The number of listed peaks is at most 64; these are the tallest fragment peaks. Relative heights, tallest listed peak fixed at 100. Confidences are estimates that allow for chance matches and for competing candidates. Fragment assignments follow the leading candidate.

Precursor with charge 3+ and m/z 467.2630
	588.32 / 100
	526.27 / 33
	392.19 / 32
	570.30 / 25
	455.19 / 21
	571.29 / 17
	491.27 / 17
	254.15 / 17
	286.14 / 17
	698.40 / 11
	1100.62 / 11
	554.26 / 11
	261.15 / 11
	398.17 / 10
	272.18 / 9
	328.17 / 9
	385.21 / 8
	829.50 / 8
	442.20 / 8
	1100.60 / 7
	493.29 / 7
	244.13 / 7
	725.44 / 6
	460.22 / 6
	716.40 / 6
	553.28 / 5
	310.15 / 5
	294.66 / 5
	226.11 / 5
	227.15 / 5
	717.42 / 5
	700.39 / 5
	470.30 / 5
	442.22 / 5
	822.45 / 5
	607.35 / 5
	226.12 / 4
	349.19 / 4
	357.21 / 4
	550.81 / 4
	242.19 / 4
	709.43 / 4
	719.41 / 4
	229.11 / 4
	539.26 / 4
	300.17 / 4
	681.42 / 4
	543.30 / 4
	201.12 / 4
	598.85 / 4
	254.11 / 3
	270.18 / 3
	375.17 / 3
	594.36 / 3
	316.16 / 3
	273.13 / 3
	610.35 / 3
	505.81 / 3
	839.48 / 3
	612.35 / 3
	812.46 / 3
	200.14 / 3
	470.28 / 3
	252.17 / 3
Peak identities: 588.32 = y5; 392.19 = y3; 571.29 = b5; 491.27 = y4; 286.14 = internal LDG; 261.15 = y2; 272.18 = a2; 328.17 = internal PVM; 385.21 = internal LDGV; 829.50 = y7; 1100.60 = y10; 493.29 = y9(2+); 244.13 = y2-NH3; 716.40 = y6; 553.28 = b5-H2O; 294.66 = y5(2+); 700.39 = parent(2+); 607.35 = y11(2+); 550.81 = y10(2+); 242.19 = internal LK; 229.11 = internal LD; 300.17 = b2; 201.12 = internal LD-CO; 598.85 = y11-NH3(2+); 270.18 = internal GVL; 375.17 = y3-NH3; 812.46 = b7
Ranking:
#1 WLDGVLKPVMNK: 0.99
Mods: none | Chemical formula: C65H106N16O16S | Mass error: -1.5 ppm | Protein: Peptidase, M14 family (CCNA_00313, A0A0H3C5L8) | Residues: 260-271 | Neutral mass: 1398.767 Da | Order taken from the database: G4-V5, N11-K12

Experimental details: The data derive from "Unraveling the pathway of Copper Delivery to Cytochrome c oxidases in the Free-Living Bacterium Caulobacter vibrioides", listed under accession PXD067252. Organism: Caulobacter vibrioides NA1000. Conditions of this sample: strain: NA1000; material: whole cells. Digestion: trypsin. Instrument used: timsTOF Pro.